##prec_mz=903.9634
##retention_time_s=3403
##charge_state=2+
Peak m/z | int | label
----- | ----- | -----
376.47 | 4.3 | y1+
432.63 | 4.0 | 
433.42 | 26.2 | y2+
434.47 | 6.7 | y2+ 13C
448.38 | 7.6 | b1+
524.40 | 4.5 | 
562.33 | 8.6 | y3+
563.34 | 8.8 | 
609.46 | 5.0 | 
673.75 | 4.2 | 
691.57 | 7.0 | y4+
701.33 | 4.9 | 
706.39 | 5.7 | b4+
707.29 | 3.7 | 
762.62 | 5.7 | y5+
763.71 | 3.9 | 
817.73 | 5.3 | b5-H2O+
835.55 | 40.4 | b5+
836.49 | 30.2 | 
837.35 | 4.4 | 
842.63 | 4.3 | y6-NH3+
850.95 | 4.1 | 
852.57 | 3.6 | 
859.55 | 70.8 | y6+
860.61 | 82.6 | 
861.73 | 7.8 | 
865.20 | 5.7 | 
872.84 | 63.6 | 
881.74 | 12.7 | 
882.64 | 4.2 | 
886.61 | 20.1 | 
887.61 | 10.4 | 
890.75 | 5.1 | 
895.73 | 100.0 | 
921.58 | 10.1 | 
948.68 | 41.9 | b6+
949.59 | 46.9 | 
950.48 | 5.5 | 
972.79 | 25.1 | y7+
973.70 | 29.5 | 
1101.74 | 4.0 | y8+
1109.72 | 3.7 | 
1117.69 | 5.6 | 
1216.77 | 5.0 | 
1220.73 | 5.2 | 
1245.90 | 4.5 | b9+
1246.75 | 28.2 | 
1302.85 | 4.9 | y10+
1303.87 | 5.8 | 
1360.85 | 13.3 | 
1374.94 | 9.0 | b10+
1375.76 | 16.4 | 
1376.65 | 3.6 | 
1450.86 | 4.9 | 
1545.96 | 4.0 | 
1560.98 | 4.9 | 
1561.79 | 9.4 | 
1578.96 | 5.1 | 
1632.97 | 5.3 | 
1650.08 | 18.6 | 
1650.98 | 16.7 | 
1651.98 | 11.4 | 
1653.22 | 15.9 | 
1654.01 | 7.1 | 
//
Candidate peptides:
1) [+229.1629]-W[+31.9898]GSNELPAEEGK[+229.1629], probable, 90%
Calculated monoisotopic mass: 1805.9201 Da
Mass error: -4.4 ppm
Explained intensity: 29%
Bond coverage: 10 of 11
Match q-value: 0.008
Residues whose order the peaks leave open: S3-N4

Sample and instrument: Sample source (organism): Mus musculus. The sample: strain: Diversity Outbred; material: heart; mixed in run: 10 mice of ages 6, 12 and 18 months, both sexes. Proteins were cut into peptides with trypsin. How were the spectra acquired? On Orbitrap Fusion, using CID. Fragment masses are of low resolution, good to about 0.5 m/z.